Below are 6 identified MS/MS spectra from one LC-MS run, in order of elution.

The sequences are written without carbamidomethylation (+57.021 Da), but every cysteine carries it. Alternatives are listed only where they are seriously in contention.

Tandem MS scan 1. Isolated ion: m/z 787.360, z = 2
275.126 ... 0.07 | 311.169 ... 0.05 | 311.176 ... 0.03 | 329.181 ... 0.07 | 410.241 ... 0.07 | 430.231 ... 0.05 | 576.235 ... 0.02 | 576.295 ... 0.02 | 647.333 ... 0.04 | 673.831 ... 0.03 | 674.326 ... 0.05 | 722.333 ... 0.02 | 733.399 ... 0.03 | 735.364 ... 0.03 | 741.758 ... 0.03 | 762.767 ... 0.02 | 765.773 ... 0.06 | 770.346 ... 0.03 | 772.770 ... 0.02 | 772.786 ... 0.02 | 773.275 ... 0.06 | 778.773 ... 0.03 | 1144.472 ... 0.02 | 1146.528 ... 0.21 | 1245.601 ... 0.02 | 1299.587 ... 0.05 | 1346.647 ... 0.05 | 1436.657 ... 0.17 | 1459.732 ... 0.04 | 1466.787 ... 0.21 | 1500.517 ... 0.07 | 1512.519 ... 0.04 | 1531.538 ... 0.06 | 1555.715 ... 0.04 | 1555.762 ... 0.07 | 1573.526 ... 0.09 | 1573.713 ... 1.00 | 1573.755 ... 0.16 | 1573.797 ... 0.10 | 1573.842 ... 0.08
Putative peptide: HHWDYLYEPDAK (strong, 90%)
PTMs: none
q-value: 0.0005
Fragment matches: 430.231 (y4) | 722.333 (y6) | 1299.587 (y10) | 1436.657 (y11) | 275.126 (b2) | 576.235 (b4) | 1144.472 (b8) | 1573.713 (precursor)

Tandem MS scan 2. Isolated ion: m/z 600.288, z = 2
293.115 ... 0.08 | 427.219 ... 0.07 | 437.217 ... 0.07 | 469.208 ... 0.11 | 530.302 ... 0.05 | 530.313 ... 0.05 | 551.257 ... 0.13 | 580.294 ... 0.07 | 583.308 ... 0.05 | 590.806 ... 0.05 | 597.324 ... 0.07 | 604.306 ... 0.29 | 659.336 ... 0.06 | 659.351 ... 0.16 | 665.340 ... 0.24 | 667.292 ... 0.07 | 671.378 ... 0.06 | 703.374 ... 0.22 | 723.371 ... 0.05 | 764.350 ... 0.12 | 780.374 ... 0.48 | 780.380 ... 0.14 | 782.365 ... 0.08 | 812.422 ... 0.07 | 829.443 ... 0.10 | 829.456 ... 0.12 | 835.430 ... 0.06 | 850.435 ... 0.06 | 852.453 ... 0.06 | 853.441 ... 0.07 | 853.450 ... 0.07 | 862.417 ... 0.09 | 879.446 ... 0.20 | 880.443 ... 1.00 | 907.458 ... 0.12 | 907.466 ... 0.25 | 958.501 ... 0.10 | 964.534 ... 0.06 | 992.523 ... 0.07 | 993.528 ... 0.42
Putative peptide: YEGFVSLDNR (strong, 90%)
PTMs: none
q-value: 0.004
Fragment matches: 604.306 (y5) | 703.374 (y6) | 907.466 (y8) | 293.115 (b2)
Likely interfering peptide: EIEGLELNAGR (2+), giving 530.302 (y5) | 659.351 (y6) | 829.456 (y8) | 958.501 (y9)

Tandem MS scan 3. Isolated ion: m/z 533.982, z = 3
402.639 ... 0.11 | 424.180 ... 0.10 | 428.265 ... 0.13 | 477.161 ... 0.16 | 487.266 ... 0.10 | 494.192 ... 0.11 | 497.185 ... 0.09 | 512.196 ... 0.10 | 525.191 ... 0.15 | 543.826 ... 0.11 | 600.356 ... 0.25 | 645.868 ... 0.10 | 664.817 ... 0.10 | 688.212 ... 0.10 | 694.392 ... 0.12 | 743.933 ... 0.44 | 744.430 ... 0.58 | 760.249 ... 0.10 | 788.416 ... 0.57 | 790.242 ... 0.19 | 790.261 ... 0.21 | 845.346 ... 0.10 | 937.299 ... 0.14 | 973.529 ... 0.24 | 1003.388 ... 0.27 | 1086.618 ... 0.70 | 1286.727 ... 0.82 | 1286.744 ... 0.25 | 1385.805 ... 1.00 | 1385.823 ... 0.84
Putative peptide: ITVSLLGKPEVTASGK (strong, 90%)
PTMs: none
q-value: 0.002
Fragment matches: 788.416 (y8) | 973.529 (y10) | 487.266 (y10++) | 1086.618 (y11) | 600.356 (y12++) | 1286.727 (y13) | 1385.805 (y14) | 743.933 (y15++) | 744.430 (y15++ isotope)

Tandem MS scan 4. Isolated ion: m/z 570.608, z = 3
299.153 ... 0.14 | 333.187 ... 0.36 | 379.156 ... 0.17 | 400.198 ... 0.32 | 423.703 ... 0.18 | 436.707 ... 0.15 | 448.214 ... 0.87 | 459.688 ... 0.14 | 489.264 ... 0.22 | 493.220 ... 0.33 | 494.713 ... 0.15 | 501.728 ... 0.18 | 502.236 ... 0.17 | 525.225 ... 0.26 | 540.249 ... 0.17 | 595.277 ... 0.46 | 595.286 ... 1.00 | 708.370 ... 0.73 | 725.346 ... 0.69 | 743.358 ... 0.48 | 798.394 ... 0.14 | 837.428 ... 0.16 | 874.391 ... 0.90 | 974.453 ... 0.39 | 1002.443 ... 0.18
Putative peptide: GFSGHASVMQLFDGTR (strong, 90%)
PTMs: none
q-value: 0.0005
Fragment matches: 333.187 (y3) | 448.214 (y4) | 595.286 (y5) | 708.370 (y6) | 743.358 (b8) | 874.391 (b9) | 1002.443 (b10) | 501.728 (b10++) | 725.346 (b8-H2O) | 493.220 (b10-NH3++) | 974.453 (a10)

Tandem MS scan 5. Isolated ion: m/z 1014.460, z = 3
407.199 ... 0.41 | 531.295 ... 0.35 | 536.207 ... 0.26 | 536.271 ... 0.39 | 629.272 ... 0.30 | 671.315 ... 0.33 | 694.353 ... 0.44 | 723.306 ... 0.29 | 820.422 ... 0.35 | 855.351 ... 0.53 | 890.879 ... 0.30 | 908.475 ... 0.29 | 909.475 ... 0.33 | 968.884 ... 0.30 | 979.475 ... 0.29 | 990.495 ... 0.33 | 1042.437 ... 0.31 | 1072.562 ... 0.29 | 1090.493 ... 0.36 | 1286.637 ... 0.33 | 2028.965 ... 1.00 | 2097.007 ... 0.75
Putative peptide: YVGSTYGDQANTYDGYAGSYTLYDAAVR (strong, 90%)
PTMs: none
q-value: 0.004
Fragment matches: 531.295 (y5) | 694.353 (y6) | 908.475 (y8) | 536.271 (y9++) | 1286.637 (y12) | 407.199 (b4) | 671.315 (b6) | 1042.437 (b10) | 909.475 (y8 isotope)

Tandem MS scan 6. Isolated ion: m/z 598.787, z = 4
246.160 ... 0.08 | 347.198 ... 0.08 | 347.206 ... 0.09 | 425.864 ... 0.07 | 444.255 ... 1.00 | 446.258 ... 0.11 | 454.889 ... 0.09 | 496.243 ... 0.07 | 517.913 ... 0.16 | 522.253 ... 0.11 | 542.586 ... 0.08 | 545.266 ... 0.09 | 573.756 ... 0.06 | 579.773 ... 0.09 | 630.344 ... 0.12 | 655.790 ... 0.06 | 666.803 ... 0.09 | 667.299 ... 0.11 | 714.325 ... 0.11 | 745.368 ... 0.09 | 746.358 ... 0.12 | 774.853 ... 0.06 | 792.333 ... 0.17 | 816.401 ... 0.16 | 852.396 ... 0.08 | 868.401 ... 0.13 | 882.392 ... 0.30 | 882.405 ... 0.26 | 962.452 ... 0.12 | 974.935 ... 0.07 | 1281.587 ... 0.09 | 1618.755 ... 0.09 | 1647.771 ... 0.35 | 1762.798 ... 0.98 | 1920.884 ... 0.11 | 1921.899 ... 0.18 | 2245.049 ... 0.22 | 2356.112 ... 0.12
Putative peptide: FGTFHSDEKPWPFADWPTAR (very strong, 99%)
PTMs: none
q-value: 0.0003
Fragment matches: 246.160 (y2) | 347.206 (y3) | 444.255 (y4) | 630.344 (y5) | 745.368 (y6) | 816.401 (y7) | 2245.049 (y19) | 792.333 (b7) | 573.756 (b10++) | 666.803 (b11++) | 1647.771 (b14) | 1762.798 (b15) | 974.935 (b16++) | 522.253 (y9-NH3++) | 1921.899 (y16-H2O) | 714.325 (int. PWPFAD) | 667.299 (b11++ isotope)

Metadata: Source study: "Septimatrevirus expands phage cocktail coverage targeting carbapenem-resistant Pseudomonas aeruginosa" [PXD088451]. Protein digestion was performed with trypsin. Tandem mass spectra were obtained on timsTOF HT.